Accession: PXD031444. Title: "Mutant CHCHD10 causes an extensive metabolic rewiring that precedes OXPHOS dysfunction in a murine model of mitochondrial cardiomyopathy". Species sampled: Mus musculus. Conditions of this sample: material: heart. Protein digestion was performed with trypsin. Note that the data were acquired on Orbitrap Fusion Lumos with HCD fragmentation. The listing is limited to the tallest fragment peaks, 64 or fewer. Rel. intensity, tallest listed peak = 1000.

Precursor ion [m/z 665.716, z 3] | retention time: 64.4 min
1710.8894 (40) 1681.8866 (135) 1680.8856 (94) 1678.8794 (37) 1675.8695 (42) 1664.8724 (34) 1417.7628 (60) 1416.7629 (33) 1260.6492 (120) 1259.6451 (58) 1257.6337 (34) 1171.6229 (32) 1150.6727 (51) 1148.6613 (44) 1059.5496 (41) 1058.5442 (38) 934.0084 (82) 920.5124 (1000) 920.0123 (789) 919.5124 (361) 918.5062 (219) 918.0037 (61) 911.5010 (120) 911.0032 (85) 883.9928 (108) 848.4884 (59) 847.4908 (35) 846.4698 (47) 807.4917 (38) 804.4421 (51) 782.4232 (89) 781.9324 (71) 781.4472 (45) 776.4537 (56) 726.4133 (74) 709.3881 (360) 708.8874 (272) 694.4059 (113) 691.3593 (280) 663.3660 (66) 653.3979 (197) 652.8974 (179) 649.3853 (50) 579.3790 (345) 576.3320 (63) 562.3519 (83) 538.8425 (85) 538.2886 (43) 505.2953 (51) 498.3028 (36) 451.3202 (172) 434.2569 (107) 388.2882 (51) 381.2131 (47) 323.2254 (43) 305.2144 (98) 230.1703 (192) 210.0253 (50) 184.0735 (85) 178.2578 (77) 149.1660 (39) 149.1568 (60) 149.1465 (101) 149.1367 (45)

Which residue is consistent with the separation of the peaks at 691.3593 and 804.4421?
gap=113.0828; residue=leucine or isoleucine (L/I); residue mass=113.0841

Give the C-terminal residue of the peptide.
Lysine, written K.

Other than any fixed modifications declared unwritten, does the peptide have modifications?
Yes, this peptide carries a TMTpro tag on the N-terminus and a TMTpro tag on K12.

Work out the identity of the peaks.
305.2144 → intact tag
434.2569 → b1
451.3202 → y1
498.3028 → LDRL internal
505.2953 → b2
538.2886 → b7(2+)
538.8425 → y6(2+)
562.3519 → y2-17
576.3320 → b3
579.3790 → y2
652.8974 → y8(2+)
653.3979 → y8(2+) M+1
663.3660 → a4
691.3593 → b4
694.4059 → y3
708.8874 → b10(2+)
709.3881 → b10(2+) M+1
781.4472 → y11(2+)
804.4421 → b5
807.4917 → y4
1058.5442 → b7-17
1059.5496 → b7-17 M+1
1171.6229 → b8-17
1416.7629 → b10

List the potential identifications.
[+304.2071]-EAADLDRLIDQK[+304.2071]
Chance of being right: 99%

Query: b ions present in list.
b1, b2, b3, b4, b5, b7 and b10.

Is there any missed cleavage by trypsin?
The chain stayed uncut after R7, which makes 1.

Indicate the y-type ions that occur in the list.
y1, y2, y3, y4, y6, y8 and y11.